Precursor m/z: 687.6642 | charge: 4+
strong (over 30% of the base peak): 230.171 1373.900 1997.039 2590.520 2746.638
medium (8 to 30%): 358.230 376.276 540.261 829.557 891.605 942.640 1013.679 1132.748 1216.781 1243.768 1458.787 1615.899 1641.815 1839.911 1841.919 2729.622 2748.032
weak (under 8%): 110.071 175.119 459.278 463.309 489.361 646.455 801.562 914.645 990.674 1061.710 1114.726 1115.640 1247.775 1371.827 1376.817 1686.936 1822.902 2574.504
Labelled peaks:
m/z 376.276: y1
m/z 463.309: y2
m/z 891.605: y4
m/z 990.674: y5
m/z 1061.710: y6
m/z 1132.748: y7
m/z 1247.775: y8
m/z 1376.817: y9
m/z 829.557: b3
m/z 942.640: b4
m/z 1013.679: b5
m/z 1114.726: b6
m/z 1243.768: b7
m/z 1371.827: b8
m/z 1615.899: b10
m/z 1686.936: b11
m/z 801.562: a3
m/z 914.645: a4
m/z 230.171: tag ion
Peptide call: [+229.1629]-EK[+229.1629]LLATEQEDAAVAK[+229.1629]SK[+229.1629]
Assignment confidence: 99%
Lower-ranked matches: none
Chemical formula: C110[13C]16H215N25[15N]4O37
Precursor mass error: +0.9 ppm
Share of listed intensity explained: 33%
Protein: Ribosome-binding protein 1 (RRBP1, Q9P2E9)
Organism: Homo sapiens
Observed mass: 2746.628 Da

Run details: The sample comes from Homo sapiens. Conditions of this sample: strain: iPSC line with NKX2-1 GFP and SFTPC tdTomato reporters; material: iPSC-derived alveolar epithelial type 2 cells; genotype: doxycycline-inducible KRAS G12D in AAVS1; extract: whole proteome; tmt mix: doxycycline vs vehicle. Protease for the digest: trypsin. Recorded on Q Exactive HF-X. Processing: isotope clusters collapsed and converted to charge 1; other peaks left as measured.